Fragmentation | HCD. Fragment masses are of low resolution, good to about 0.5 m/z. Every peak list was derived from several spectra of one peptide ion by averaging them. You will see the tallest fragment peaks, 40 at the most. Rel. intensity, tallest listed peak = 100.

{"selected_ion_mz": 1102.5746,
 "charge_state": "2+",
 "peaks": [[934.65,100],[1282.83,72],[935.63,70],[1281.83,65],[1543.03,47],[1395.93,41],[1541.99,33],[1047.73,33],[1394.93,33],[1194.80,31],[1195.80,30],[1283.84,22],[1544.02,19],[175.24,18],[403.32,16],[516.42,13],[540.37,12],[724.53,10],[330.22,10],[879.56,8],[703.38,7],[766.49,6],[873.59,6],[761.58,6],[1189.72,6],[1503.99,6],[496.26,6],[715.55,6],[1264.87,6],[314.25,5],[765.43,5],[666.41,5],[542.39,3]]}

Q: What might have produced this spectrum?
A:
1. MTTDDVFLSFLPLAHILDR [confident, 99%]

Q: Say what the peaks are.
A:
  934.65 y(8)
  935.63 y(8) isotope
  1281.83 y(11)
  1541.99 y(13)
  1047.73 y(9)
  1394.93 y(12)
  1194.80 y(10)
  1195.80 y(10) isotope
  175.24 y(1)
  403.32 y(3)
  516.42 y(4)
  724.53 y(6)
  1264.87 y(11)-NH3

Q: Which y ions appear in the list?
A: y1, y3, y4, y6, y8, y9, y10, y11, y12 and y13.

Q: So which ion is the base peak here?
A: For m/z 934.65, the assignment is y(8): the last 8 residues (PLAHILDR), charge 1+.